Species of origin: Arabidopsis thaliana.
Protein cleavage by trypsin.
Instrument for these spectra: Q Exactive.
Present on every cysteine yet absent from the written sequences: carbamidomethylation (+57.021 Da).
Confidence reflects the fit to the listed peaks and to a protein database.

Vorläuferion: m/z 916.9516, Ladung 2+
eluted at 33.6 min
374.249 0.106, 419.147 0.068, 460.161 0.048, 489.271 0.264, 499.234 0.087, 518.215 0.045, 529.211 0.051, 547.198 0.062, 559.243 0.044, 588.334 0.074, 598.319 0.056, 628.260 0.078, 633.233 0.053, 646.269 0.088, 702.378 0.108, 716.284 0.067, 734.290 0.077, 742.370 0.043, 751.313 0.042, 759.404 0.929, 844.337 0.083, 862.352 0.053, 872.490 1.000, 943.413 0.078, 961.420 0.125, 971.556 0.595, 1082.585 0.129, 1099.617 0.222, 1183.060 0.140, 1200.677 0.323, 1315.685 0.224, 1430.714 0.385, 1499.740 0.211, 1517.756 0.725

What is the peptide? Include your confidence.
DTVSDDTQVLGNVDVQK (prob. 0.99)

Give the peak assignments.
- y3, 374.249
- y4, 489.271
- y5, 588.334
- y6, 702.378
- y7, 759.404
- y8, 872.490
- y9, 971.556
- y10, 1099.617
- y11, 1200.677
- y12, 1315.685
- y13, 1430.714
- y14, 1517.756
- b5, 518.215
- b6, 633.233
- b7, 734.290
- b8, 862.352
- b9, 961.420
- y7-NH3, 742.370
- y10-NH3, 1082.585
- y14-H2O, 1499.740
- b7-H2O, 716.284
- b8-H2O, 844.337
- b9-H2O, 943.413
- internal-SDDT, 419.147